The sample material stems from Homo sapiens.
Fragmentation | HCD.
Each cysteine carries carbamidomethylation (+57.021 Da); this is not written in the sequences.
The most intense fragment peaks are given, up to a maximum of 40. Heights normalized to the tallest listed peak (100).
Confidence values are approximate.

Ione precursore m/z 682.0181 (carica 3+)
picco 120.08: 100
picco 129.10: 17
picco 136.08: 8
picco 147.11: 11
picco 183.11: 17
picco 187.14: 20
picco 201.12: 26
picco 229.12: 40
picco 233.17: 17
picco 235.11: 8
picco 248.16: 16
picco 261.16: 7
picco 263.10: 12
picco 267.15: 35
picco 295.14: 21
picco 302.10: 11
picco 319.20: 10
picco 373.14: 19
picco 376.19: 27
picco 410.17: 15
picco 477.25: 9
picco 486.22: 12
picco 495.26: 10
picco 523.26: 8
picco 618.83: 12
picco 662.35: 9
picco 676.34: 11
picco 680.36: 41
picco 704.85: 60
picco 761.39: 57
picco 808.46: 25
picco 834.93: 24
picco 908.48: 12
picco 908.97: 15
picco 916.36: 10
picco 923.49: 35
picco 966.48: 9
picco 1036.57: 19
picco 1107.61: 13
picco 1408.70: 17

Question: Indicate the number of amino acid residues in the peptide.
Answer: Residue count: 18.

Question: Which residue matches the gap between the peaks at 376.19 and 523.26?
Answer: The gap amounts to 147.07; the matching residue is phenylalanine (F) at residue mass 147.07.

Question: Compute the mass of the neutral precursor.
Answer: Neutral mass: 2043.032 Da; formula: (m/z − 1.00728) × 3.

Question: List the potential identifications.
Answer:
1. LDFFIGDEAIDKPTYATK: confident

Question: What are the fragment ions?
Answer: 120.08 = Imm-F, 129.10 = y1-H2O, 136.08 = Imm-Y, 147.11 = y1, 201.12 = a2, 229.12 = b2, 233.17 = internal FI-CO, 235.11 = internal YA, 248.16 = y2, 261.16 = internal FI, 263.10 = internal DF, 267.15 = internal FF-CO, 295.14 = internal FF, 302.10 = internal GDE, 319.20 = y3, 373.14 = internal GDEA, 376.19 = b3, 410.17 = internal DFF, 495.26 = a4, 523.26 = b4, 618.83 = y11++, 662.35 = y6-H2O, 676.34 = y12++, 680.36 = y6, 704.85 = y13++, 761.39 = y14++, 808.46 = y7, 834.93 = y15++, 923.49 = y8, 1036.57 = y9, 1107.61 = y10, 1408.70 = y13

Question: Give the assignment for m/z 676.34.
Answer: What appears at m/z 676.34 is y12++, namely the last 12 residues (DEAIDKPTYATK), charge 2+.

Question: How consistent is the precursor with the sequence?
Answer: The error is +6.1 ppm, given a calculated m/z of 682.0140.

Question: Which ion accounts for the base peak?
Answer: Peak at m/z 120.08, assigned Imm-F: the immonium ion of phenylalanine.